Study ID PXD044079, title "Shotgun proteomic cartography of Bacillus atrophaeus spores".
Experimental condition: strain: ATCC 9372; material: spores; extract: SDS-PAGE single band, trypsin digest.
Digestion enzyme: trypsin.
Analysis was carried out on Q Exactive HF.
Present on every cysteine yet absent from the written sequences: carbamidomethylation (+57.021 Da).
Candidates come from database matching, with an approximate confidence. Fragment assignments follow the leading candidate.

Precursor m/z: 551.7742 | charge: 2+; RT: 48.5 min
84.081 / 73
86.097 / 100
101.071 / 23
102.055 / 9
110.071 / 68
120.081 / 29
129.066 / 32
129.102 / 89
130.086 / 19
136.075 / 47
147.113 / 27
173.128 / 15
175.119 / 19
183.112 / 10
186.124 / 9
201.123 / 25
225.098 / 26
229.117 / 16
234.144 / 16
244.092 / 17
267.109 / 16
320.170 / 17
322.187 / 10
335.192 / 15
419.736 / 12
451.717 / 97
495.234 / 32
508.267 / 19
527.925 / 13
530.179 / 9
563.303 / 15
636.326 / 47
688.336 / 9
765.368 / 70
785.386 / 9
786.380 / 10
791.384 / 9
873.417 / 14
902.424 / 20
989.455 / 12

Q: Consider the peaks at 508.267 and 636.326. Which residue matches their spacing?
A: For a gap of 128.059, the match is glutamine (Q), with residue mass 128.059.

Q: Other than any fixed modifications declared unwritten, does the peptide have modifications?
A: The answer is no.

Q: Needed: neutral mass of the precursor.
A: Take the m/z, subtract 1.00728, multiply what remains by 2, and you get 1101.534 Da.

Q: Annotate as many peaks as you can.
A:
175.119,y1
322.187,y2
508.267,y3
636.326,y4
765.368,y5
902.424,y6
451.717,y6^2
989.455,y7
495.234,y7^2
201.123,b2
183.112,b2-H2O
320.170,b3-H2O
173.128,a2
225.098,int. SH
267.109,int. HE
86.097,L/I immonium
101.071,Q immonium
102.055,E immonium
110.071,H immonium
120.081,F immonium

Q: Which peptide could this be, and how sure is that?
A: {"LSHEQWFR": "99%"}

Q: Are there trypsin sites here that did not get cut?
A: No, none.

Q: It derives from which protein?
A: Oxidoreductase (BATR1942_20795, A0ABM5M4I1), residues 282 to 289.

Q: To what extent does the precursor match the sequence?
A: That is an error of -1.6 ppm, since the calculated m/z is 551.7751.